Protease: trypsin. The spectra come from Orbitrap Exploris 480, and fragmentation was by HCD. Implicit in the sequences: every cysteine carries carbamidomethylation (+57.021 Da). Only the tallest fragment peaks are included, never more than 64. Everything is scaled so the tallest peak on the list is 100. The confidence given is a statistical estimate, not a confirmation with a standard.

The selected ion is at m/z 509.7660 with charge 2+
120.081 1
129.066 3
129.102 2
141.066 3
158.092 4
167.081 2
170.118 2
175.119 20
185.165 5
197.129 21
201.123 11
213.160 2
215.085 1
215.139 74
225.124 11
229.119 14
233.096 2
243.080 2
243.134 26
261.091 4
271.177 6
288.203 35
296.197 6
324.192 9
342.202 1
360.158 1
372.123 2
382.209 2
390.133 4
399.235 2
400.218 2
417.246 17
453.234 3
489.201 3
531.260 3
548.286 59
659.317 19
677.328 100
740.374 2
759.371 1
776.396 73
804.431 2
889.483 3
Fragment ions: 175.119 [y1 +R]; 288.203 [y2 +I]; 417.246 [y3 +E]; 548.286 [y4 +M]; 677.328 [y5 +E]; 776.396 [y6 +V]; 889.483 [y7 +L]; 243.134 [b2 +EL]; 342.202 [b3 +V]; 158.092 [y1-17]; 271.177 [y2-17]; 399.235 [y3-18]; 400.218 [y3-17]; 531.260 [y4-17]; 659.317 [y5-18]; 759.371 [y6-17]; 225.124 [b2-18]; 324.192 [b3-18]; 453.234 [b4-18]; 215.139 [a2]; 185.165 [int. LV-28]; 201.123 [int. VE-28]; 213.160 [int. LV]; 229.119 [int. VE]; 233.096 [int. EM-28]; 243.080 [int. EM-18]; 261.091 [int. EM]; 360.158 [int. VEM]; 372.123 [int. EME-18]; 390.133 [int. EME]; 489.201 [int. VEME]
Matches:
- ELVEMEIR	99%
Mods: none; Formula: C43H75N11O15S; Theoretical neutral mass: 1017.5165 Da; Error: +0.9 ppm; Bonds covered: 7 of 7; Specificity: one end was not made by the enzyme